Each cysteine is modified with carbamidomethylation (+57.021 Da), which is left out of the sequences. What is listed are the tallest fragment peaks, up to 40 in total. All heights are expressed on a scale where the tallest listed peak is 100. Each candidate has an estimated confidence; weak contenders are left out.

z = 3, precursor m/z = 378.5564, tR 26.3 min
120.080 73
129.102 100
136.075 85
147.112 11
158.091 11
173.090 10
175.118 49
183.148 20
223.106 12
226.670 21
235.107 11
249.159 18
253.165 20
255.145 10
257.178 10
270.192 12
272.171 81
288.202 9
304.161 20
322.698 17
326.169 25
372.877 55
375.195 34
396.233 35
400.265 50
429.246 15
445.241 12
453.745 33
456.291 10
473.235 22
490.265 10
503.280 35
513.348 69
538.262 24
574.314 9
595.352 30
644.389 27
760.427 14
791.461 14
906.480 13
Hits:
- KVDFMLKPR | 99%
Calculated monoisotopic mass: 1132.6427 Da
Explained intensity: 56%
Bond coverage: 8 of 8
Precursor neutral mass: 1132.647 Da
Order taken from the database: none
Labelled peaks: F immonium = 120.080; y1-NH3+ = 158.091; y1+ = 175.118; y2-NH3+ = 255.145; y4++ = 257.178; y2+ = 272.171; y5++ = 322.698; b3-NH3+ = 326.169; precursor-NH3+++ = 372.877; y6++ = 396.233; y3+ = 400.265; y7++ = 453.745; b4-NH3+ = 473.235; b4+ = 490.265; y8++ = 503.280; y4+ = 513.348; y5+ = 644.389; y6+ = 791.461; y7+ = 906.480

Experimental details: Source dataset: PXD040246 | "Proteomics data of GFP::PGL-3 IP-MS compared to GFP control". The sample material stems from Caenorhabditis elegans. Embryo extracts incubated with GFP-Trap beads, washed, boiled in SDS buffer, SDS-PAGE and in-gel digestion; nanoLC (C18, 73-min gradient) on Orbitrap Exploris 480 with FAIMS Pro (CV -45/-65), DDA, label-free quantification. The sample: material: embryos; treatment: heat stress (26 °C); extract: GFP-Trap immunoprecipitation. The peptides result from digestion with trypsin. These are HCD spectra acquired on Orbitrap Exploris 480.